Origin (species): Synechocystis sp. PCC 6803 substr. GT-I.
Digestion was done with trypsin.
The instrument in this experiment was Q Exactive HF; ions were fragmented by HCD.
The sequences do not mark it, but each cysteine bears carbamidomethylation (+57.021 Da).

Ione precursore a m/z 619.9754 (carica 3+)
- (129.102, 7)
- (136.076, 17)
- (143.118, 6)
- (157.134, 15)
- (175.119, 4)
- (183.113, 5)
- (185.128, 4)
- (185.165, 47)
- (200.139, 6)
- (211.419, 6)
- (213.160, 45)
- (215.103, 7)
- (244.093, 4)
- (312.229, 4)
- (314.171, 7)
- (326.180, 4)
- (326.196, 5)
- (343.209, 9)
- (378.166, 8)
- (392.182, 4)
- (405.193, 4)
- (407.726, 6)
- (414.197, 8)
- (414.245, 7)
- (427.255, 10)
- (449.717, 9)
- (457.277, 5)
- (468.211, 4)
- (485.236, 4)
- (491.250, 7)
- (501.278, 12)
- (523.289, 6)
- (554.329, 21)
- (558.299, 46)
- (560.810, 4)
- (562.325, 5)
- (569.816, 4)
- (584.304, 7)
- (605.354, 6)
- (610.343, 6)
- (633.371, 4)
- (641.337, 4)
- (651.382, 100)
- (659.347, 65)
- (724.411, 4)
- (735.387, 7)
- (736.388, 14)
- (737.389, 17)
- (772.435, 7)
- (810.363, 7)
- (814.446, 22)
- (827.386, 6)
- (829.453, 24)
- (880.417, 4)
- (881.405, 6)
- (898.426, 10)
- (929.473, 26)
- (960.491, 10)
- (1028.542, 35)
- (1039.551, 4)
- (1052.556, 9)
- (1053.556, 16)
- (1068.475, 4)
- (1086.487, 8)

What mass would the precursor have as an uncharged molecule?
Applying (m/z − 1.00728) × 3 yields 1856.904 Da.

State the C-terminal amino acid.
Arginine (R).

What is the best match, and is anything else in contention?
QVEQVNEAMGITGSAPAR
Conf.: 99%

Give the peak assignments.
175.119 is y1; 343.209 is y3; 414.245 is y4; 501.278 is y5; 558.299 is y6; 659.347 is y7; 772.435 is y8; 829.453 is y9; 960.491 is y10; 485.236 is b4; 584.304 is b5; 827.386 is b7; 898.426 is b8; 1086.487 is b10; 326.180 is y3-NH3; 641.337 is y7-H2O; 468.211 is b4-NH3; 810.363 is b7-NH3; 880.417 is b8-H2O; 881.405 is b8-NH3; 1068.475 is b10-H2O; 200.139 is a2; 414.197 is internal VNEA
Apparently also in the isolation window: LVVDYPPPAAAK, charge 2, m/z 620.85; its peaks: 213.160 is b2; 312.229 is b3; 427.255 is b4; 457.277 is y5; 554.329 is y6; 651.382 is y7; 814.446 is y8; 929.473 is y9; 1028.542 is y10